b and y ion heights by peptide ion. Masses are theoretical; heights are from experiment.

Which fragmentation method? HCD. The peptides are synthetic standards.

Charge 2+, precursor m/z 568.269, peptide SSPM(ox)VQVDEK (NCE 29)
147.1128 | 4 [y(1)]
175.0713 | 5 [b(2)]
276.1554 | 14 [y(2)]
391.1823 | 4 [y(3)]
419.1595 | 1 [b(4)]
432.7102 | 1 [y(7)++]
481.2366 | 100 [y(8)++]
490.2508 | 3 [y(4)]
524.7526 | 3 [y(9)++]
618.3093 | 5 [y(5)]
717.3777 | 11 [y(6)]
864.4131 | 6 [y(7)]
961.4659 | 12 [y(8)]

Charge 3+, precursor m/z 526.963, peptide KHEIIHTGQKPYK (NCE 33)
147.1128 | 17 [y(1)]
266.1612 | 11 [b(2)]
310.1761 | 9 [y(2)]
360.7056 | 1 [y(6)++]
379.7190 | 24 [b(6)++]
395.2037 | 4 [b(3)]
407.2289 | 41 [y(3)]
411.2294 | 12 [y(7)++]
430.2429 | 5 [b(7)++]
479.7589 | 20 [y(8)++]
508.2878 | 6 [b(4)]
522.7829 | 8 [b(9)++]
535.3239 | 7 [y(4)]
536.3009 | 7 [y(9)++]
586.8304 | 5 [b(10)++]
592.8430 | 9 [y(10)++]
621.3719 | 9 [b(5)]
635.3568 | 3 [b(11)++]
657.3643 | 43 [y(11)++]
663.3824 | 3 [y(5)]
716.8884 | 39 [b(12)++]
720.4039 | 28 [y(6)]
725.8937 | 100 [y(12)++]
758.4308 | 6 [b(6)]
821.4516 | 41 [y(7)]
958.5105 | 17 [y(8)]
1044.5585 | 9 [b(9)]
1071.5946 | 7 [y(9)]
1172.6534 | 1 [b(10)]
1184.6786 | 7 [y(10)]
1313.7212 | 2 [y(11)]

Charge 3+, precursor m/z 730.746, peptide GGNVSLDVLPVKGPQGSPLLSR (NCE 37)
115.0502 | 15 [b(2)]
175.1190 | 10 [y(1)]
229.0931 | 73 [b(3)]
262.1510 | 6 [y(2)]
293.1896 | 1 [y(5)++]
328.1616 | 6 [b(4)]
375.2350 | 4 [y(3)]
477.7720 | 8 [y(9)++]
488.3191 | 1 [y(4)]
506.2827 | 2 [y(10)++]
570.3302 | 69 [y(11)++]
585.3719 | 16 [y(5)]
619.8644 | 5 [y(12)++]
643.3046 | 2 [b(7)]
668.3908 | 62 [y(13)++]
672.4039 | 6 [y(6)]
724.9328 | 19 [y(14)++]
729.4254 | 18 [y(7)]
742.3730 | 1 [b(8)]
774.4670 | 3 [y(15)++]
831.9805 | 9 [y(16)++]
857.4839 | 5 [y(8)]
888.5225 | 5 [y(17)++]
932.0386 | 9 [y(18)++]
954.5367 | 41 [y(9)]
981.5728 | 2 [y(19)++]
1011.5582 | 100 [y(10)]
1139.6531 | 24 [y(11)]
1179.6732 | 1 [b(12)]
1238.7216 | 8 [y(12)]
1335.7743 | 61 [y(13)]
1448.8584 | 5 [y(14)]

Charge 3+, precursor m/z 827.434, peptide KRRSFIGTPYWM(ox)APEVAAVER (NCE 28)
175.1190 | 85 [y(1)]
435.7376 | 21 [y(8)++]
545.3042 | 14 [y(5)]
603.8408 | 16 [b(10)++]
644.3726 | 14 [y(6)]
696.8804 | 25 [b(11)++]
767.8716 | 23 [y(13)++]
770.3981 | 28 [b(12)++]
773.4152 | 21 [y(7)]
818.3954 | 42 [y(14)++]
870.4680 | 100 [y(8)]
918.9644 | 18 [b(15)++]
941.5051 | 51 [y(9)]
968.4985 | 12 [b(16)++]
1039.5356 | 11 [b(18)++]
1088.5405 | 19 [y(10)]
1153.5912 | 33 [b(20)++]

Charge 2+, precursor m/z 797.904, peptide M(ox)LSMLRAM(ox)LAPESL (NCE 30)
132.1019 | 6 [y(1)]
219.1339 | 17 [y(2)]
261.1267 | 18 [b(2)]
348.1588 | 6 [b(3)]
410.2144 | 2 [b(7)++]
445.2293 | 100 [y(4)]
479.1992 | 2 [b(4)]
483.7321 | 26 [b(8)++]
516.2664 | 11 [y(5)]
540.2742 | 19 [b(9)++]
575.7927 | 9 [b(10)++]
624.3191 | 1 [b(11)++]
624.3279 | 1 [y(11)++]
748.3844 | 4 [b(6)]
819.4216 | 6 [b(7)]
966.4570 | 7 [b(8)]
1003.5241 | 3 [y(9)]
1079.5410 | 10 [b(9)]
1150.5781 | 84 [b(10)]
1247.6309 | 3 [b(11)]
1247.6487 | 3 [y(11)]
1334.6807 | 7 [y(12)]
1376.6735 | 4 [b(12)]

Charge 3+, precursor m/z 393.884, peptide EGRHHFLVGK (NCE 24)
147.1128 | 29 [y(1)]
204.1343 | 45 [y(2)]
240.6193 | 4 [b(4)++]
282.1812 | 7 [y(5)++]
303.2027 | 32 [y(3)]
309.1488 | 62 [b(5)++]
343.1725 | 16 [b(3)]
350.7107 | 93 [y(6)++]
382.6830 | 100 [b(6)++]
416.2867 | 45 [y(4)]
419.2401 | 4 [y(7)++]
439.2250 | 67 [b(7)++]
480.2314 | 69 [b(4)]
488.7592 | 33 [b(8)++]
497.2907 | 3 [y(8)++]
517.2700 | 63 [b(9)++]
525.8014 | 10 [y(9)++]
563.3552 | 56 [y(5)]
617.2903 | 31 [b(5)]
700.4141 | 7 [y(6)]
764.3587 | 3 [b(6)]

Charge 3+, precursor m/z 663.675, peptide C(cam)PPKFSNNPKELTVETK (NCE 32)
147.1128 | 48 [y(1)]
248.1605 | 100 [y(2)]
258.0907 | 20 [b(2)]
355.1435 | 8 [b(3)]
377.2031 | 16 [y(3)]
476.2715 | 11 [y(4)]
483.2384 | 7 [b(4)]
522.8004 | 21 [y(9)++]
577.3192 | 12 [y(5)]
630.3068 | 8 [b(5)]
650.3112 | 9 [b(11)++]
680.3594 | 11 [y(12)++]
690.4033 | 16 [y(6)]
706.8532 | 5 [b(12)++]
753.8936 | 39 [y(13)++]
757.3770 | 9 [b(13)++]
806.9113 | 5 [b(14)++]
817.9410 | 24 [y(14)++]
819.4458 | 34 [y(7)]
831.3818 | 5 [b(7)]
866.4674 | 95 [y(15)++]
871.4326 | 8 [b(15)++]
945.4247 | 15 [b(8)]
947.5408 | 8 [y(8)]
1042.4774 | 4 [b(9)]
1044.5935 | 17 [y(9)]

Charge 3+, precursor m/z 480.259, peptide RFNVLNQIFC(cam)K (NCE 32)
147.1128 | 22 [y(1)]
304.1768 | 4 [b(2)]
307.1435 | 34 [y(2)]
315.6897 | 4 [b(5)++]
418.2197 | 48 [b(3)]
454.2119 | 49 [y(3)]
517.2881 | 100 [b(4)]
567.2960 | 19 [y(4)]
568.3000 | 3 [y(9)++]
630.3722 | 32 [b(5)]
695.3545 | 7 [y(5)]
744.4152 | 9 [b(6)]
809.3975 | 19 [y(6)]
872.4737 | 10 [b(7)]

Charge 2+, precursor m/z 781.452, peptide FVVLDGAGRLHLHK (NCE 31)
147.1128 | 13 [y(1)]
247.1441 | 100 [b(2)]
284.1717 | 63 [y(2)]
346.2125 | 45 [b(3)]
397.2558 | 18 [y(3)]
459.2966 | 4 [b(4)]
494.7936 | 39 [y(9)++]
534.3147 | 12 [y(4)]
552.3071 | 3 [y(10)++]
574.3235 | 6 [b(5)]
583.3275 | 16 [b(11)++]
608.8491 | 16 [y(11)++]
639.8695 | 7 [b(12)++]
647.3987 | 4 [y(5)]
658.3833 | 35 [y(12)++]
707.9175 | 5 [y(13)++]
708.3989 | 27 [b(13)++]
860.5213 | 18 [y(7)]
915.5047 | 9 [b(9)]
931.5585 | 5 [y(8)]
988.5799 | 49 [y(9)]
1028.5887 | 10 [b(10)]
1103.6068 | 44 [y(10)]
1165.6477 | 24 [b(11)]
1216.6909 | 38 [y(11)]
1278.7317 | 54 [b(12)]
1315.7593 | 23 [y(12)]
1415.7906 | 3 [b(13)]